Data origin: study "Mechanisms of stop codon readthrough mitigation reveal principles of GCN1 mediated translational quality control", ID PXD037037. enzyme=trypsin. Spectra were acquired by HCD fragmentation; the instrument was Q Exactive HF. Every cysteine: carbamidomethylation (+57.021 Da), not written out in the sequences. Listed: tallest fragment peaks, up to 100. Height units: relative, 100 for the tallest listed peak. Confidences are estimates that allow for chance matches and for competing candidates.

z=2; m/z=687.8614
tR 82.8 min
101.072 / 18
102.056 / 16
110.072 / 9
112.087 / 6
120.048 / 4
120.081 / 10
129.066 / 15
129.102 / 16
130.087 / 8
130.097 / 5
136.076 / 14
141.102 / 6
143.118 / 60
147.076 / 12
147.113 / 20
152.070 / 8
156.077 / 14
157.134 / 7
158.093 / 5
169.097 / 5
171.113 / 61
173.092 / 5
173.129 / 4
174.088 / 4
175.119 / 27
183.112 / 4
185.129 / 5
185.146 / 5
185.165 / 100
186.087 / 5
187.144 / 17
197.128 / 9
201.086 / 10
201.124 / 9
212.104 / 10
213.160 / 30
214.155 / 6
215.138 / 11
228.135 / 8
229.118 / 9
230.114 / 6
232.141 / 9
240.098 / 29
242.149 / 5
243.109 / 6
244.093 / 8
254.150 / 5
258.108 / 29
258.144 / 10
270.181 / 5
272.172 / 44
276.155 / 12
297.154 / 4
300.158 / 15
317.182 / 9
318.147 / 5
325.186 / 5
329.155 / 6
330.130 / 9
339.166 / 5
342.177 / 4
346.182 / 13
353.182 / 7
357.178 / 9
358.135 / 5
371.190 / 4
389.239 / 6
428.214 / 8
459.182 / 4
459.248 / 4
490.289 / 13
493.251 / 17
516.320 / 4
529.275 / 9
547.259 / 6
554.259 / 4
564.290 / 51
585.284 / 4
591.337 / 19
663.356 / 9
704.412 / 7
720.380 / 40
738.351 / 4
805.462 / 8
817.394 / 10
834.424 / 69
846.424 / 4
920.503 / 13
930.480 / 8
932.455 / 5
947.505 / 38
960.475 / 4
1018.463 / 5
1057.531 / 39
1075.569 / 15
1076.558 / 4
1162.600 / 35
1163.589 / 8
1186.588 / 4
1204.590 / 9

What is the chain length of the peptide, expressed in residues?
13 residues.

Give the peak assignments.
| m/z | ion |
|---|---|
| 101.072 | immonium Q |
| 102.056 | immonium E |
| 112.087 | immonium R-NH3 |
| 120.081 | immonium F |
| 143.118 | a(2) |
| 158.093 | y(1)-NH3 |
| 171.113 | b(2) |
| 175.119 | y(1) |
| 228.135 | int GVA |
| 232.141 | y(2) |
| 300.158 | b(3) |
| 329.155 | y(3)-NH3 |
| 339.166 | int VEQ-H2O |
| 342.177 | int NGVA |
| 346.182 | y(3) |
| 353.182 | int EQL-H2O |
| 357.178 | int VEQ |
| 371.190 | int EQL |
| 428.214 | b(4) |
| 493.251 | y(4) |
| 547.259 | y(5)-NH3 |
| 564.290 | y(5) |
| 663.356 | y(6) |
| 720.380 | y(7) |
| 817.394 | y(8)-NH3 |
| 834.424 | y(8) |
| 930.480 | y(9)-NH3 |
| 947.505 | y(9) |
| 1075.569 | y(10) |
| 1186.588 | y(11)-H2O |

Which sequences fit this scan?
1) AVEQLNGVAFNGR, 0.99
Probable co-eluting peptide: LVGGQDTLTTIEK (2+, m/z 687.88): y(1) 147.113, b(2) 213.160, b(3) 270.181, y(2) 276.155, y(3) 389.239, y(4) 490.289, y(5) 591.337, y(7) 805.462, y(11) 1162.600